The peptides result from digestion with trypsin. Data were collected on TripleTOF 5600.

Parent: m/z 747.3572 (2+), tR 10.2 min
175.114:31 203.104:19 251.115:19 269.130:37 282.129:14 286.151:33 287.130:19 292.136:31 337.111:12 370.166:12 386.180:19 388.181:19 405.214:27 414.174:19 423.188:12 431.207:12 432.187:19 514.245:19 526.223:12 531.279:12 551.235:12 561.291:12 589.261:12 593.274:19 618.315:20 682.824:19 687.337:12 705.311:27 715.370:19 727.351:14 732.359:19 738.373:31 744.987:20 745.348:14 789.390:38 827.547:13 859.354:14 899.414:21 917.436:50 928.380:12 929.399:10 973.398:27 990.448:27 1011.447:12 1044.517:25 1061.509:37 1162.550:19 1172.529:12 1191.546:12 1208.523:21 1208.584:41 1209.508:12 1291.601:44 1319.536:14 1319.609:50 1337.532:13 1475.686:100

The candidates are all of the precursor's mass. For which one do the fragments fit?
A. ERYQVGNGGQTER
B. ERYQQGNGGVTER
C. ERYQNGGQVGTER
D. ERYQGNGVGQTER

Choice B, ERYQQGNGGVTER.

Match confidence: secure
Fragment annotation: y3 (405.214) | y5 (561.291) | y6 (618.315) | y7 (732.359) | y8 (789.390) | y9 (917.436) | y11 (1208.584) | y12(2+) (682.824) | b2 (286.151) | b9 (990.448) | b12 (1319.609) | y2-NH3 (287.130) | y3-NH3 (388.181) | y10-H2O(2+) (514.245) | y11-NH3 (1191.546) | b3-H2O (431.207) | b3-NH3 (432.187) | b7-NH3 (859.354) | b9-NH3 (973.398) | b11-H2O (1172.529) | a12 (1291.601)